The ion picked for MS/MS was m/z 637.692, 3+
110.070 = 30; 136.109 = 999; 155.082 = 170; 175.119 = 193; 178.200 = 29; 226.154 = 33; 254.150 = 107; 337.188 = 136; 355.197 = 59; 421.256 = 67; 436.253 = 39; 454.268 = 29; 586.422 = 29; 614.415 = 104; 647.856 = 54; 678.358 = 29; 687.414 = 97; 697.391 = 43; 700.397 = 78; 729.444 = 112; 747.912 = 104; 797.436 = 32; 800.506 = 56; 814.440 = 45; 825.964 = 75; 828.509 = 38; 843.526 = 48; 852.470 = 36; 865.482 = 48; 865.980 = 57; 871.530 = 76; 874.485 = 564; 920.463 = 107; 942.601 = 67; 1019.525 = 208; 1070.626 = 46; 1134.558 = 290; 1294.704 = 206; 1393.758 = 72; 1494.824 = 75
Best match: [+32.0564]-MPGVTVK[+32.0564]DVNQQEFVR (fairly high, 90%)
Mods: a deuterated dimethyl label on the N-terminus and a deuterated dimethyl label on K7
Intensity explained: 77%
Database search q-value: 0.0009
From protein: Small ribosomal subunit protein eS19 (Rps19, Q9CZX8)
Position in protein: 1-16
Organism: Mus musculus
Neutral mass: 1910.054 Da
Order not fixed by the main ion series: G3-V4, N10-Q11, Q12-E13, F14-V15
Ion assignments:
| m/z | ion |
|---|---|
| 136.109 | a1 |
| 155.082 | internal PG |
| 175.119 | y1 |
| 254.150 | internal PGV |
| 355.197 | internal PGVT |
| 421.256 | y3 |
| 454.268 | internal PGVTV |
| 614.415 | internal PGVTVK[+32.0564] |
| 647.856 | y10(2+) |
| 678.358 | y5 |
| 697.391 | y11(2+) |
| 747.912 | y12(2+) |
| 825.964 | y14(2+) |
| 865.482 | y15-H2O(2+) |
| 865.980 | y15-NH3(2+) |
| 874.485 | y15(2+) |
| 920.463 | y7 |
| 1019.525 | y8 |
| 1134.558 | y9 |
| 1294.704 | y10 |
| 1494.824 | y12 |

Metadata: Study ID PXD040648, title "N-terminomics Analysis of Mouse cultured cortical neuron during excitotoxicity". Organism: Mus musculus. RIPA lysates, acetone precipitation, reduction/alkylation, light/heavy formaldehyde dimethylation, 1:1 mixing, trypsin digestion, polyglycerol-aldehyde negative selection of N-terminal peptides (TAILS), SDB-RPS desalting, fractionation, LC-MS/MS on LTQ-Orbitrap. Peptides were produced with trypsin as the protease. These are HCD spectra acquired on LTQ Orbitrap.